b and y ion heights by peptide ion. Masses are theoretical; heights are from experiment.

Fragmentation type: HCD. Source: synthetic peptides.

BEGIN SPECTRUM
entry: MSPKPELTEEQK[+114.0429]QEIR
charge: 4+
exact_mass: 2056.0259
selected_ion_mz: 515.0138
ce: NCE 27
# mass  norm. int.  Annotation
175.119  12  y1
219.080  32  b2
288.203  17  y2
392.207  2  b7++
394.225  8  y5++
417.246  16  y3
425.549  2  y9+++
458.254  5  y6++
506.258  10  y11+++
507.252  2  b9++
522.775  6  y7++
538.609  6  y12+++
545.304  36  y4
571.774  2  b10++
581.307  9  y13+++
587.297  6  y8++
613.658  75  y14+++
637.820  11  y9++
642.669  100  y15+++
670.323  4  b6
694.362  7  y10++
783.407  4  b7
787.442  17  y5
807.410  100  y12++
871.458  5  y13++
915.501  8  y6
1044.543  7  y7
1173.586  3  y8
1274.634  3  y9
END SPECTRUM

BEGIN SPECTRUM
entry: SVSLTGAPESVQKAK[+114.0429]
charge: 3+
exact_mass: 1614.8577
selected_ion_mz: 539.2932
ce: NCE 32
# mass  norm. int.  Annotation
187.108  43  b2
261.156  17  y1
274.140  18  b3
294.677  1  y4++
332.193  16  y2
344.211  2  y5++
387.224  1  b4
452.248  3  y7++
460.288  28  y3
488.271  3  b5
500.775  100  y8++
536.293  9  y9++
545.293  2  b6
564.804  3  y10++
588.346  30  y4
615.328  9  y11++
616.330  6  b7
671.870  1  y12++
678.362  2  b14++
687.415  15  y5
715.386  1  y13++
774.447  44  y6
842.425  2  b9
903.489  15  y7
1000.542  85  y8
1071.579  4  y9
1128.601  8  y10
1229.648  5  y11
END SPECTRUM

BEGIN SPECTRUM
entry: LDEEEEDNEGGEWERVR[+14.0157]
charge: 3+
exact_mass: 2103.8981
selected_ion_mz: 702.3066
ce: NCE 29
# mass  norm. int.  Annotation
189.135  8  y1
229.118  47  b2
358.161  14  b3
380.217  2  y5++
444.304  2  y3
473.249  1  y7++
487.203  8  b4
501.759  21  y8++
566.281  6  y9++
616.246  1  b5
623.302  49  y10++
680.816  46  y11++
745.337  68  y12++
809.858  96  y13++
874.380  77  y14++
938.901  100  y15++
996.414  97  y16++
END SPECTRUM

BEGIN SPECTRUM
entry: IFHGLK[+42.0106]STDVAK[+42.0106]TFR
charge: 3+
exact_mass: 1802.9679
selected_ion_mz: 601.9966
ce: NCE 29
# mass  norm. int.  Annotation
175.119  8  y1
297.174  3  y4++
322.187  8  y2
332.692  12  y5++
369.719  6  b6++
382.227  3  y6++
398.219  8  b3
413.235  6  b7++
423.235  32  y3
455.240  6  b4
521.272  27  b9++
568.324  14  b5
593.341  55  y4
664.378  100  y5
738.430  31  b6
763.446  26  y6
825.462  5  b7
845.949  6  y14++
878.473  27  y7
926.509  2  b8
979.521  6  y8
1041.536  30  b9
1066.553  8  y9
1140.605  9  b10
1211.642  3  b11
END SPECTRUM

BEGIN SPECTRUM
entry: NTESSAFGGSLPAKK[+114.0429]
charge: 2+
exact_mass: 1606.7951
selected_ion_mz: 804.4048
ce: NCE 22
# mass  norm. int.  Annotation
216.098  20  b2
261.156  26  y1
345.140  11  b3
389.251  13  y2
432.173  10  b4
557.341  100  y4
590.242  13  b6
670.425  16  y5
696.859  16  y13++
737.310  13  b7
747.383  37  y14++
757.457  6  y6
814.478  28  y7
871.500  75  y8
938.385  10  b10
1018.568  67  y9
1051.469  23  b11
1089.605  25  y10
1176.637  13  y11
1219.559  7  b13
1263.669  34  y12
1347.654  8  b14
END SPECTRUM

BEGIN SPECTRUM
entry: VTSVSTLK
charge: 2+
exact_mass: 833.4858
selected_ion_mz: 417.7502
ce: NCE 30
# mass  norm. int.  Annotation
147.113  3  y1
201.123  69  b2
288.155  15  b3
317.692  3  y6++
368.216  1  y7++
387.224  2  b4
448.277  17  y4
547.345  2  y5
634.377  100  y6
735.425  77  y7
END SPECTRUM

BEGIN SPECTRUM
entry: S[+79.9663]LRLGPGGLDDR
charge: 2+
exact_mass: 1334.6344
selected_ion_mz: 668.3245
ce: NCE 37
# mass  norm. int.  Annotation
175.119  54  y1
290.146  100  y2
365.180  2  y7++
393.691  2  y8++
405.173  2  y3
437.191  2  b3
528.283  6  y10++
575.278  2  y5
584.825  54  y11++
632.300  3  y6
729.353  12  y7
786.374  24  y8
899.458  25  y9
1046.503  2  b10
END SPECTRUM

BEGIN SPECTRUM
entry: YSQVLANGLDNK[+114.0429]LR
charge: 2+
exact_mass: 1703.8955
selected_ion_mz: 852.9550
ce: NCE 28
# mass  norm. int.  Annotation
175.119  11  y1
251.103  5  b2
288.203  5  y2
379.161  41  b3
478.230  38  b4
530.341  6  y3
591.314  13  b5
614.344  6  y10++
644.384  18  y4
662.351  11  b6
727.907  5  y12++
759.411  23  y5
771.423  4  y13++
776.394  3  b7
872.495  13  y6
929.516  54  y7
1043.559  64  y8
1114.596  100  y9
1227.680  77  y10
1326.749  20  y11
END SPECTRUM

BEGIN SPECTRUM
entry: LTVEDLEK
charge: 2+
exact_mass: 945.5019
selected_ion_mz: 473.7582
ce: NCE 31
# mass  norm. int.  Annotation
147.113  25  y1
215.139  36  b2
276.155  13  y2
366.692  7  y6++
389.239  16  y3
504.266  22  y4
558.277  6  b5
633.309  39  y5
732.377  100  y6
833.425  67  y7
END SPECTRUM